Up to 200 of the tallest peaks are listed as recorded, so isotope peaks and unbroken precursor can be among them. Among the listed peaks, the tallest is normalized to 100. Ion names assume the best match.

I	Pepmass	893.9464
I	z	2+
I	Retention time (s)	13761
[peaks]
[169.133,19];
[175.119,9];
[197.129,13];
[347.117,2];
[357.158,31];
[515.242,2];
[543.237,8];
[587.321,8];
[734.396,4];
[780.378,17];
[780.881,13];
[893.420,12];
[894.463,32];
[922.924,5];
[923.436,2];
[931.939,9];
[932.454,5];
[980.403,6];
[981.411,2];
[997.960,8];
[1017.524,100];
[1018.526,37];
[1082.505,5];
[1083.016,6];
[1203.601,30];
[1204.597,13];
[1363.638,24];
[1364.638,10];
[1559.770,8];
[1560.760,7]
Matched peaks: y1 (175.119), y5 (587.321), y6 (734.396), y8 (1017.524), y9 (1203.601), y10 (1363.638), y12 (1559.770), y12(2+) (780.378), internal VP-CO (169.133), internal VP (197.129), internal C(cam)W (347.117), internal PVC(cam) (357.158), internal PVC(cam)W (543.237), y12(2+) 13C (780.881), y8 13C (1018.526), y9 13C (1204.597), y10 13C (1364.638), y12 13C (1560.760)
First choice: AGVPVC(cam)WPWFGNLQR
Confidence: 0.99
Alternatives: -
Modifications: carbamidomethylation on C6; Chemical formula: C84H119N23O19S; Monoisotopic mass: 1785.8773 Da; Share of listed intensity explained: 79%; Bonds covered: 7 of 14; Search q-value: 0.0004; Species: Pseudomonas putida; Order not shown by the fragments: A1-V3, P4-V5, P8-W9, G11-Q14

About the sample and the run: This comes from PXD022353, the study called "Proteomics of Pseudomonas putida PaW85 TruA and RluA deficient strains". organism=Pseudomonas putida KT2440. The proteins underwent trypsin digestion. Tandem mass spectra were obtained on LTQ Orbitrap XL.